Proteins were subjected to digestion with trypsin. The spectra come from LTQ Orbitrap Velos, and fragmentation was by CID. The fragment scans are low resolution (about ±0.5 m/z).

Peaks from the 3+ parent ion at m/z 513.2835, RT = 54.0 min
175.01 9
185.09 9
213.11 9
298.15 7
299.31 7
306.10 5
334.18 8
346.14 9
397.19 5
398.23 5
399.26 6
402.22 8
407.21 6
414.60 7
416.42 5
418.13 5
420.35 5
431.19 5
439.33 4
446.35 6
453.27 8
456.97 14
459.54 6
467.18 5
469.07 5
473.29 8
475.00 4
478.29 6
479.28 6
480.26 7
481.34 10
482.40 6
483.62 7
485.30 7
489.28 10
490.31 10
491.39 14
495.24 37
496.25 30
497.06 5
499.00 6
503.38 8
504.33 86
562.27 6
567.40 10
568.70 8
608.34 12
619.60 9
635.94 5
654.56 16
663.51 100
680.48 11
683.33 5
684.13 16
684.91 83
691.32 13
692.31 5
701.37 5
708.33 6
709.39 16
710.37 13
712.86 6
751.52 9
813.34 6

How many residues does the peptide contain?
The peptide is 14 residues long.

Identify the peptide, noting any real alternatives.
1) LVSDSHVVEVAVQR - 99%

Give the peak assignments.
y1 +R at 175.01, y3 +VQ at 402.22, y4 +A at 473.29, y6 +EV at 701.37, y10(2+) at 562.27, y11(2+) +D at 619.60, y12(2+) +S at 663.51, y13(2+) +V at 712.86, b2 +LV at 213.11, b11(2+) at 568.70, y6-H2O at 683.33, b4-H2O at 397.19, a2 at 185.09

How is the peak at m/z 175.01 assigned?
m/z 175.01 is assigned as y1, that is, the last residue (R), charge 1+.